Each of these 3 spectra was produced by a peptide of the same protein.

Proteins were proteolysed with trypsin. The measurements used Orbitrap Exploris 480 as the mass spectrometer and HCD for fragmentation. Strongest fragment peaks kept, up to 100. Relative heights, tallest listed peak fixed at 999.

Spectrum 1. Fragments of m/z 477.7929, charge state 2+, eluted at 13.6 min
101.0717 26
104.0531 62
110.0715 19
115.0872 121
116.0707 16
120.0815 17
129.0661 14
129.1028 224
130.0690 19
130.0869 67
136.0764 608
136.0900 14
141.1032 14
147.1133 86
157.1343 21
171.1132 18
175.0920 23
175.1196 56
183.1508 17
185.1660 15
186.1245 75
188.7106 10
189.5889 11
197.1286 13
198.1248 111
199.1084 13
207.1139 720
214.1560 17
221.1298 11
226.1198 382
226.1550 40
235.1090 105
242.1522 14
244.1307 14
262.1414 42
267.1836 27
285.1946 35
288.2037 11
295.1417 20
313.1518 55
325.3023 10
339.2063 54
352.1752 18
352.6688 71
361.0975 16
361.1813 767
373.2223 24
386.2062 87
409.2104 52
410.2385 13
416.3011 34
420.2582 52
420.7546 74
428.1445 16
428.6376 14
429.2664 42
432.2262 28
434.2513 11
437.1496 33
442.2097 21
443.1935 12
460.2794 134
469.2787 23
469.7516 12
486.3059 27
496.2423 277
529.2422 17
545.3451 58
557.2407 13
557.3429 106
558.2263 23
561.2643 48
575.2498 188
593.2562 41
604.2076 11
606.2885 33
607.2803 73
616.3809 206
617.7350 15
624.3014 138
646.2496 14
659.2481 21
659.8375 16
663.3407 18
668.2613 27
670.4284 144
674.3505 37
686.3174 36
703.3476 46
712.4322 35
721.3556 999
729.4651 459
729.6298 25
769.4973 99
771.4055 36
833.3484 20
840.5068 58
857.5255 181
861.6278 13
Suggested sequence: PQLAEKLR (99%)
Ion assignments: Imm-Q 101.0717, y1 175.1196, a2 198.1248, b2 226.1198, y2 288.2037, b3 339.2063, b4 410.2385, y3 416.3011, y7-H2O++ 420.2582, y7-NH3++ 420.7546, y7++ 429.2664, p-NH3++ 469.2787, y4 545.3451, y5 616.3809, y6-NH3 712.4322, y6 729.4651, y7-NH3 840.5068, y7 857.5255

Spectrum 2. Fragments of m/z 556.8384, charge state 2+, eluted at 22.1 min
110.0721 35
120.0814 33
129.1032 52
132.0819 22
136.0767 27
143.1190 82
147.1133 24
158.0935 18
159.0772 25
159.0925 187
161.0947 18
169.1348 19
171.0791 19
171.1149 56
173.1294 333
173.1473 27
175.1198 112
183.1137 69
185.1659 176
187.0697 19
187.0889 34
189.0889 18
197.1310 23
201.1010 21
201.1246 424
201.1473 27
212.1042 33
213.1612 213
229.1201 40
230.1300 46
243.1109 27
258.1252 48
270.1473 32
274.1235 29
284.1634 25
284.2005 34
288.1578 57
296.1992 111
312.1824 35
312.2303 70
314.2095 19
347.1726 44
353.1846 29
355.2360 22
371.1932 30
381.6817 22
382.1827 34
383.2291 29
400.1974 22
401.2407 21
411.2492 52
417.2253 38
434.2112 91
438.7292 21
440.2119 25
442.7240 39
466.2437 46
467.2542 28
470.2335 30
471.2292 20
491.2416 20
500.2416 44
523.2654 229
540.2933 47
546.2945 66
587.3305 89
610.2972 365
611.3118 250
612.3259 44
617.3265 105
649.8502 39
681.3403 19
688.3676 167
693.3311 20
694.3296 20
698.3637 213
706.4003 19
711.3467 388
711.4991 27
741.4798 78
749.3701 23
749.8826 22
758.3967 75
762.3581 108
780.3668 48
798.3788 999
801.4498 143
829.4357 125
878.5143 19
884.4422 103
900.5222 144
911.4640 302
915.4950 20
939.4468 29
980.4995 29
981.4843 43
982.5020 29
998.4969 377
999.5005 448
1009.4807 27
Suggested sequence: LVVLAAGAEAAK (99%)
Ion assignments: y1-H2O 129.1032, y1 147.1133, a2 185.1659, y2-NH3 201.1246, b2 213.1612, b3 312.2303, y6 546.2945, y7 617.3265, y8 688.3676, y9 801.4498, y10 900.5222

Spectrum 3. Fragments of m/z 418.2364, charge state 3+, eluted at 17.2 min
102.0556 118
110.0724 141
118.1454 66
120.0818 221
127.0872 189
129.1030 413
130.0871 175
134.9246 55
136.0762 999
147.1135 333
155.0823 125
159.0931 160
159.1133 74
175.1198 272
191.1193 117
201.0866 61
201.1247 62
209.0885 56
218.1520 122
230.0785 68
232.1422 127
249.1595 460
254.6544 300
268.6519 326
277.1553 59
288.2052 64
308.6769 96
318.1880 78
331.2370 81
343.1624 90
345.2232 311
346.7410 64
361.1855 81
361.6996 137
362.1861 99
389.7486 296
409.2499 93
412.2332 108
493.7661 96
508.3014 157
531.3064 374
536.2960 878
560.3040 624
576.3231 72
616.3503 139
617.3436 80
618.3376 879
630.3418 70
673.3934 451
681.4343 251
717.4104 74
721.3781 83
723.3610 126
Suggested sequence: IREHVSWIGR (99%)
Ion assignments: Imm-E 102.0556, Imm-H 110.0724, b2-NH3++ 127.0872, Imm-W 159.0931, y1 175.1198, b3-H2O++ 191.1193, y2 232.1422, b4++ 268.6519, b5++ 318.1880, y3 345.2232, b6++ 361.6996, p-H2O+++ 412.2332, a4 508.3014, y4 531.3064, b4 536.2960, y5 618.3376, y6 717.4104

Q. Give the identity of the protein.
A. Disulfide reductase (C3Y92_00565, A0A4P6HJ47, Solidesulfovibrio carbinolicus).

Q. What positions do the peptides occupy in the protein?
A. IREHVSWIGR (96-105), LVVLAAGAEAAK (488-499), PQLAEKLR (502-509).

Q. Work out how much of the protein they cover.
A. The peptides include 30 of the 652 residues of the protein (5%).